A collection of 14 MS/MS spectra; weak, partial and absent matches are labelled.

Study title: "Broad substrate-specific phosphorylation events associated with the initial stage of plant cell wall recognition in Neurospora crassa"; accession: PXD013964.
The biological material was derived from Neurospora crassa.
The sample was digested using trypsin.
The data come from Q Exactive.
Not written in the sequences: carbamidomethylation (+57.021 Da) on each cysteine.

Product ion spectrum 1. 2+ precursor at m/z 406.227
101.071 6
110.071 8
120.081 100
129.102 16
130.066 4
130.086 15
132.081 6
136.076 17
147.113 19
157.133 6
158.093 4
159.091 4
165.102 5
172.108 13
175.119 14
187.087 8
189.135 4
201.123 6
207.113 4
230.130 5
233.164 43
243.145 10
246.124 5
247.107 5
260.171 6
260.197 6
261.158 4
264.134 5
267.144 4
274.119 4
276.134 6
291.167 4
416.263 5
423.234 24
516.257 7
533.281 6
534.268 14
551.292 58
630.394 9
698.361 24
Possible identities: no peptide assigned

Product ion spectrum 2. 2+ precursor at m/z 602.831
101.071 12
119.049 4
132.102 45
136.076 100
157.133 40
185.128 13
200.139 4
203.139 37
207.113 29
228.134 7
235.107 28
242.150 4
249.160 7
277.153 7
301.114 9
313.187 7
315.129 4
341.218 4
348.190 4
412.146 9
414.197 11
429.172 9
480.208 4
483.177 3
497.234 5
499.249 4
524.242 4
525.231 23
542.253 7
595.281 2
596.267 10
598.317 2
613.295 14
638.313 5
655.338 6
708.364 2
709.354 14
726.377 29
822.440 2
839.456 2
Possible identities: no reliable match

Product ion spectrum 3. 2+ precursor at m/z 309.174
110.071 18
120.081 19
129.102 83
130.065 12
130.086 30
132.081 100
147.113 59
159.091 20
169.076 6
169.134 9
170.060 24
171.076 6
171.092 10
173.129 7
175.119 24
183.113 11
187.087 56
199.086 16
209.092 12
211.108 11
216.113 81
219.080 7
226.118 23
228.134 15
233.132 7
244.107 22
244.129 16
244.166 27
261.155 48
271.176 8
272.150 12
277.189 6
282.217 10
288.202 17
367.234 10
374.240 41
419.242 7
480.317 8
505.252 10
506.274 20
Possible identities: unidentified

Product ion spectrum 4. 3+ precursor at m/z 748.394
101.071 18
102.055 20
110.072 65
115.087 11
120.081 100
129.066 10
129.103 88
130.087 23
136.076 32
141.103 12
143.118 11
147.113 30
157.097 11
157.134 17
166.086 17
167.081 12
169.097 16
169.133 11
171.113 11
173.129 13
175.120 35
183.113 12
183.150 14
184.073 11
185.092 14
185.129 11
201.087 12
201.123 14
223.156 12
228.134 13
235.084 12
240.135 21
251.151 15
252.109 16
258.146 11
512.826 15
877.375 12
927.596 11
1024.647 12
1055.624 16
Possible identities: no peptide assigned

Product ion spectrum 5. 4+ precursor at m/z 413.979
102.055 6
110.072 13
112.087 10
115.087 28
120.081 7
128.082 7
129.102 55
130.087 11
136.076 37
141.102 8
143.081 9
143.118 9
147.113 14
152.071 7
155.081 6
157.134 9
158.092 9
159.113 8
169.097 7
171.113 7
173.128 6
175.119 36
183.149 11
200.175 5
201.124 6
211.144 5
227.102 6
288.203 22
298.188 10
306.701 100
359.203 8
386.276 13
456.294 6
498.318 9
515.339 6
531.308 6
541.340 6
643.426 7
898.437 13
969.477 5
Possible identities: unassigned

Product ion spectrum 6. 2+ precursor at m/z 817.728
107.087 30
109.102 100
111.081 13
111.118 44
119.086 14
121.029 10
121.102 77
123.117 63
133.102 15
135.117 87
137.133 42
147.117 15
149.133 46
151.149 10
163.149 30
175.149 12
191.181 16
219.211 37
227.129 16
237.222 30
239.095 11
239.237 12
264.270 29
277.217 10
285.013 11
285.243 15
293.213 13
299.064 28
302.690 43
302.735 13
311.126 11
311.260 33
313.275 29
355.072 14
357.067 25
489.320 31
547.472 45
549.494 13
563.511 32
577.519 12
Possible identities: no reliable match

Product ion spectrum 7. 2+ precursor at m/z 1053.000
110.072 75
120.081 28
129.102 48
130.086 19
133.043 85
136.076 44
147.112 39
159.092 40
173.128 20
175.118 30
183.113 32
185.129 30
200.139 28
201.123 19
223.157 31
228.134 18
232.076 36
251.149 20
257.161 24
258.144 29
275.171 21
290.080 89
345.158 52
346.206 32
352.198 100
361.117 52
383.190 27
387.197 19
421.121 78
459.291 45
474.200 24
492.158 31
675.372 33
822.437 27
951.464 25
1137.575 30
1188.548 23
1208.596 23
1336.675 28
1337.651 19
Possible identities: no reliable match

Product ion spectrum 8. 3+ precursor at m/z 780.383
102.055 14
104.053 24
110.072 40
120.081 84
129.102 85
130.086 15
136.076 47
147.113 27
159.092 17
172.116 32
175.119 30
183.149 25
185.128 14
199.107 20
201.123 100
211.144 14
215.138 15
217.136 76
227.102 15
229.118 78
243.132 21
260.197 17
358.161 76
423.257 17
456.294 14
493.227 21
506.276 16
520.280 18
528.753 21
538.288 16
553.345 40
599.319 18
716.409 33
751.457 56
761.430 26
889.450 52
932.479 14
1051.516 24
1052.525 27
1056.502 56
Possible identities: no reliable match

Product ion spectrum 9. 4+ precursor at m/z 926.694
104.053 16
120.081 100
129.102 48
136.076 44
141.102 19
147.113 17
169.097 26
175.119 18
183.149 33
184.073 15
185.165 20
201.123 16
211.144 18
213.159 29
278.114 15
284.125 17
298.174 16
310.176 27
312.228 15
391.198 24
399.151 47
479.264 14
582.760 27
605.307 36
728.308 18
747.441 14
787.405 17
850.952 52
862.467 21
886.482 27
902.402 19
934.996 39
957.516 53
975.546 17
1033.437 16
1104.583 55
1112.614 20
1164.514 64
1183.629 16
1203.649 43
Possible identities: none found

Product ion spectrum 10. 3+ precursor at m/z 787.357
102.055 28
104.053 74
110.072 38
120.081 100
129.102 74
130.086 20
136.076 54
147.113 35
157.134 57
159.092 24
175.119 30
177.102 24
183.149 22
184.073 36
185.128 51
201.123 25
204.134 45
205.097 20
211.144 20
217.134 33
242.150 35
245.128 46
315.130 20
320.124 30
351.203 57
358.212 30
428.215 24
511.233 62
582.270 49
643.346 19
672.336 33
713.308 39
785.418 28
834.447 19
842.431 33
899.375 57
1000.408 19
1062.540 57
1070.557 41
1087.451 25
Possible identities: no reliable match

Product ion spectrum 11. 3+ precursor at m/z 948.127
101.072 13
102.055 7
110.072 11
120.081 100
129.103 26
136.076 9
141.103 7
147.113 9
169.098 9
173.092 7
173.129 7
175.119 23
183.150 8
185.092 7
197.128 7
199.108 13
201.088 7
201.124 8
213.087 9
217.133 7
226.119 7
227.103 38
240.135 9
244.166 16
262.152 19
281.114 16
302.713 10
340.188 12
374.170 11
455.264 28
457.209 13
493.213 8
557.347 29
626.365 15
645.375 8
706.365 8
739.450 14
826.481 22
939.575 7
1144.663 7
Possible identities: unassigned

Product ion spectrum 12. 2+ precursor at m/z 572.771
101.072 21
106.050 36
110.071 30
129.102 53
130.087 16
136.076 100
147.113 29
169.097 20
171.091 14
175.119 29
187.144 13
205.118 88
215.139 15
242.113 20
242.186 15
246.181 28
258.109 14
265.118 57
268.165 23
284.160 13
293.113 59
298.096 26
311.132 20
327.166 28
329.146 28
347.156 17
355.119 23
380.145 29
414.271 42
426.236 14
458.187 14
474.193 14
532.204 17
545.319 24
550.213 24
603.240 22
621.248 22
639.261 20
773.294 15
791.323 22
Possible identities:
1) YESSTASTIVS, probability 0.80
2) other, probability 0.20
Ions assigned:
106.050	y1
205.118	y2
293.113	b2
380.145	b3
639.261	b6
550.213	b5-H2O
621.248	b6-H2O
265.118	a2
347.156	int(SSTA)
136.076	Imm-Y

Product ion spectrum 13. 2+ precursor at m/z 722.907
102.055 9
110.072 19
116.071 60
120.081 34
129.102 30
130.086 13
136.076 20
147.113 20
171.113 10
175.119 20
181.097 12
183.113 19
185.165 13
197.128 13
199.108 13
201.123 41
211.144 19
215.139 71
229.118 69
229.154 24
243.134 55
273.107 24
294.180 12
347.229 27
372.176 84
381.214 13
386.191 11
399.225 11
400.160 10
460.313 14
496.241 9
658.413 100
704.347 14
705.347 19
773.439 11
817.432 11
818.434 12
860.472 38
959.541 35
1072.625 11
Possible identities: no reliable match

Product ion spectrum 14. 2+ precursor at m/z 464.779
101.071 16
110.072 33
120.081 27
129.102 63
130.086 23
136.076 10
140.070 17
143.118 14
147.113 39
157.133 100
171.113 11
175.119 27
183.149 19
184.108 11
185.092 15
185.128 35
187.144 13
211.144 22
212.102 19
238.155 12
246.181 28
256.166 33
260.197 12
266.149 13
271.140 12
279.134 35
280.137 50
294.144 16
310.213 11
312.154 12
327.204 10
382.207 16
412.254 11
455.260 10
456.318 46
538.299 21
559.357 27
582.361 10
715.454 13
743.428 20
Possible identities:
1) VNGVNGKLK, probability 0.80
2) ALATDPIVK isolated at M+1, probability 0.15
More than one sequence is compatible with the scan.
Ions assigned (best match):
147.113	y1
260.197	y2
559.357	y5
715.454	y7
271.140	b3
129.102	y1-H2O
130.086	y1-NH3